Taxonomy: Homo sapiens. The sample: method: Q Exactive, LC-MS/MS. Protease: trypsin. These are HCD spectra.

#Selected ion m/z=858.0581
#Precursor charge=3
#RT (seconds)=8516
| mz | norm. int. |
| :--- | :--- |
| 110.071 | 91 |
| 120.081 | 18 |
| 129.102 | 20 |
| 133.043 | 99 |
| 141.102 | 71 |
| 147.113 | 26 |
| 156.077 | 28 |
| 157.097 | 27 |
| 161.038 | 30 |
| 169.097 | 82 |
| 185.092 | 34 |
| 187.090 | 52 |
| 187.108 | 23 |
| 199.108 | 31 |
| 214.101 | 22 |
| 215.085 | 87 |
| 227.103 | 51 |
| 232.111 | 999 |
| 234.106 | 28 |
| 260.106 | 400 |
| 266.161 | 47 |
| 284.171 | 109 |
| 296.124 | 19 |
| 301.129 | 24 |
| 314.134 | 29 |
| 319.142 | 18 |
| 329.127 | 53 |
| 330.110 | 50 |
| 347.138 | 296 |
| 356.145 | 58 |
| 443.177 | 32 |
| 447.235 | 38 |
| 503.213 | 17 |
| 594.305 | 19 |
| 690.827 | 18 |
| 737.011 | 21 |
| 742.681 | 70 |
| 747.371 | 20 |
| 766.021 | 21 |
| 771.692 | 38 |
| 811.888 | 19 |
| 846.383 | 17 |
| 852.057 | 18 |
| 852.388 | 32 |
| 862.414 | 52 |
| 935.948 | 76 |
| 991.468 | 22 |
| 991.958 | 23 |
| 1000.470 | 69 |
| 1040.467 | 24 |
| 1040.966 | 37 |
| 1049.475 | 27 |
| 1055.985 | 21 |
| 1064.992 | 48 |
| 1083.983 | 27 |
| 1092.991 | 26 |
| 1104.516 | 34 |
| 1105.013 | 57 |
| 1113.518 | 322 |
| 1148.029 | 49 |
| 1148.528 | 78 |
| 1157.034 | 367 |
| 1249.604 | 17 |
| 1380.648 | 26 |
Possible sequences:
#1 C(+57.02)VSPEEFTEIMNQREQFYHK	0.99
Mass error: +0.1 ppm
Bond coverage: 14 of 19
From protein: Hydroxymethylglutaryl-CoA synthase, mitochondrial (HMGCS2, P54868)
Location: 454-473
Protein's organism: Homo sapiens
Observed mass: 2571.152 Da
Assigned peaks: 110.071 -> imm H; 120.081 -> imm F; 129.102 -> y_1-H2O; 133.043 -> a_1; 147.113 -> y_1; 157.097 -> internal SP-CO; 169.097 -> internal VS-H2O; 185.092 -> internal SP; 187.108 -> internal VS; 199.108 -> internal PE-CO; 227.103 -> internal PE; 232.111 -> a_2; 260.106 -> b_2; 266.161 -> y_2-H2O; 284.171 -> y_2; 296.124 -> internal SPE-H2O; 301.129 -> internal YH; 314.134 -> internal SPE; 319.142 -> a_3; 329.127 -> b_3-H2O; 347.138 -> b_3; 356.145 -> internal PEE; 443.177 -> internal SPEE; 447.235 -> y_3; 503.213 -> internal PEEF; 594.305 -> y_4; 690.827 -> y_10^2; 742.681 -> y_17^3; 747.371 -> y_11^2; 771.692 -> y_18^3; 811.888 -> y_12^2; 852.057 -> p-H2O^3; 852.388 -> p-NH3^3; 862.414 -> y_13^2; 935.948 -> y_14^2; 991.468 -> y_15-H2O^2; 991.958 -> y_15-NH3^2; 1000.470 -> y_15^2; 1055.985 -> y_16-H2O^2; 1064.992 -> y_16^2; 1104.516 -> y_17-H2O^2; 1105.013 -> y_17-NH3^2; 1113.518 -> y_17^2; 1148.029 -> y_18-H2O^2; 1148.528 -> y_18-NH3^2; 1157.034 -> y_18^2; 1249.604 -> y_9; 1380.648 -> y_10